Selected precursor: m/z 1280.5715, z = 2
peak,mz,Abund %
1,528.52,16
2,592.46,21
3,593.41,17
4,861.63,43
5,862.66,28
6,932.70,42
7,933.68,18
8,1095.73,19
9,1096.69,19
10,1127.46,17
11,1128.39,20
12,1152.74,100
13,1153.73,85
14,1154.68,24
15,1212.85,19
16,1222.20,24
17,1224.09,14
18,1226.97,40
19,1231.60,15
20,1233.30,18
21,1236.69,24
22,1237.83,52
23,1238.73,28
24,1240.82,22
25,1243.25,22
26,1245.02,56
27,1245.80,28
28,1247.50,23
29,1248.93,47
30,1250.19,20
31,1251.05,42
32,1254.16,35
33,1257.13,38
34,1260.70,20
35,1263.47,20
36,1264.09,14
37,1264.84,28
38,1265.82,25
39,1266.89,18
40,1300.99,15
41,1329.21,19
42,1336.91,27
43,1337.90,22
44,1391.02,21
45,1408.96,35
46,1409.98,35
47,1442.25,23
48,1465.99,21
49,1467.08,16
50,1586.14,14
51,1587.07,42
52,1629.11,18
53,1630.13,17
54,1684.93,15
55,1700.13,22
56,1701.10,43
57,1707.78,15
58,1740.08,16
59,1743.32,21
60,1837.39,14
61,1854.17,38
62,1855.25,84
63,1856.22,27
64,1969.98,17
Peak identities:
1152.74  y11
1153.73  y11 iso1
861.63  y8
932.70  y9
1854.17  y17
1408.96  b13
1409.98  b13 iso1
862.66  y8 iso1
1336.91  y13
1265.82  y12
1700.13  b16
1337.90  y13 iso1
1465.99  y14 or b14
592.46  y5
1095.73  y10 or b10
1266.89  y12 iso1
1629.11  b15
933.68  y9 iso1
1630.13  b15 iso1
1740.08  b17-NH3 or y16-NH3
Suggested sequence: VDASGYNPTW[+3.9949]EAIGYAGPDPNSM[+15.9949]K
Assignment confidence: long shot
Observed mass: 2559.128 Da

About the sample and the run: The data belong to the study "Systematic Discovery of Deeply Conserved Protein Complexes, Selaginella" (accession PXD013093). The sample was sourced from Selaginella moellendorffii. The sample: run type: fraction series; material: green tissue; extract: native protein extract, size exclusion chromatography; fraction: SEC fraction 23. Protease: trypsin. MS used: Orbitrap Fusion Lumos. Expect fragment mass errors of up to 0.5 m/z.